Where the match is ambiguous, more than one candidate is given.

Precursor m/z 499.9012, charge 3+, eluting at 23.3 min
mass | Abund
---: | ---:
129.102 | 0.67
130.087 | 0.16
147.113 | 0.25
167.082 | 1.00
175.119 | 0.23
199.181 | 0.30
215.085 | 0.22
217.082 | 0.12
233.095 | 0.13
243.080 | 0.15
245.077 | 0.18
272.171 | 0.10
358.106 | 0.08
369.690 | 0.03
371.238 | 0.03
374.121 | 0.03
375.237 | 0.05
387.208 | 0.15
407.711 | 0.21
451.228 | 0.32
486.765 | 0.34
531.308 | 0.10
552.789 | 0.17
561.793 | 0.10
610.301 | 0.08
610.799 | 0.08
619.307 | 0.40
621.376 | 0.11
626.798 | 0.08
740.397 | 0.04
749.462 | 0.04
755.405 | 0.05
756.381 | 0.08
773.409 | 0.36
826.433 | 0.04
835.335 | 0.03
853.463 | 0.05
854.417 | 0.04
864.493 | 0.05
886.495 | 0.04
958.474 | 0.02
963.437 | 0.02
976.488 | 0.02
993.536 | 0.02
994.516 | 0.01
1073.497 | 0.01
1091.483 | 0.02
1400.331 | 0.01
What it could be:
1) EMDEEDKAFKQK 0.99
Modifications: none; Calculated mass: 1496.6817 Da; Precursor error: +0.0 ppm; Bonds covered: 7 of 11; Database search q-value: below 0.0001; Protein match: Translation machinery-associated protein 7 (Tma7, Q8K003); Location: 21-32; Protein's organism: Mus musculus; Observed mass: 1496.682 Da; Stretches of unproven order: E1-M2, A8-Q11
Explained peaks: 147.113 y1 | 621.376 y5 | 749.462 y6 | 375.237 y6^2+ | 864.493 y7 | 993.536 y8 | 561.793 y9^2+ | 619.307 y10^2+ | 129.102 y1-H2O | 130.087 y1-NH3 | 552.789 y9-H2O^2+ | 610.301 y10-H2O^2+ | 610.799 y10-NH3^2+ | 243.080 b2-H2O | 358.106 b3-H2O | 233.095 a2 | 374.121 DEE internal

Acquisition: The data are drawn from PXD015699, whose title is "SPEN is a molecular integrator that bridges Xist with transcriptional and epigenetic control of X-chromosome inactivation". The sample originates from Mus musculus. Conditions of this sample: material: nuclear extract; extract: GFP-trap immunoprecipitate. The digest was prepared with trypsin. The peptide ions were fragmented by HCD; the mass spectrometer was Q Exactive HF-X.